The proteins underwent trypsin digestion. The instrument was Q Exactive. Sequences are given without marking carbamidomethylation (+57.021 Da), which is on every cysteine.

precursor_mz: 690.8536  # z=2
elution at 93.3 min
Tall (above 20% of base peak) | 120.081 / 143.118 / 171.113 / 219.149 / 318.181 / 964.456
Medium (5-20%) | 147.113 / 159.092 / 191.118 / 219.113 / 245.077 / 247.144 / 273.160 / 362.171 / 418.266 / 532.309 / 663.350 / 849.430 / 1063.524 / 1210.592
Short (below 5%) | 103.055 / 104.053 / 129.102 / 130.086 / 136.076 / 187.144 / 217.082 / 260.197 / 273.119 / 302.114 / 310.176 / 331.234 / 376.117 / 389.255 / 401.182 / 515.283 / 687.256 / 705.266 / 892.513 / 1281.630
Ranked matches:
- VAFVDWMNSALK: near certain, 99%
Mass error: +1.4 ppm
Bonds covered: 11 of 11
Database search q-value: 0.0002
Neutral mass: 1379.693 Da
Interpreted peaks: 147.11 (y1), 260.20 (y2), 331.23 (y3), 418.27 (y4), 532.31 (y5), 663.35 (y6), 849.43 (y7), 964.46 (y8), 1063.52 (y9), 1210.59 (y10), 1281.63 (y11), 171.11 (b2), 318.18 (b3), 129.10 (y1-H2O), 130.09 (y1-NH3), 515.28 (y5-NH3), 143.12 (a2), 191.12 (internal AF-CO), 219.11 (internal AF), 219.15 (internal FV-CO), 247.14 (internal FV), 273.12 (internal NSA), 302.11 (internal DW), 362.17 (internal FVD), 401.18 (internal VDW), 104.05 (immonium M), 120.08 (immonium F), 159.09 (immonium W)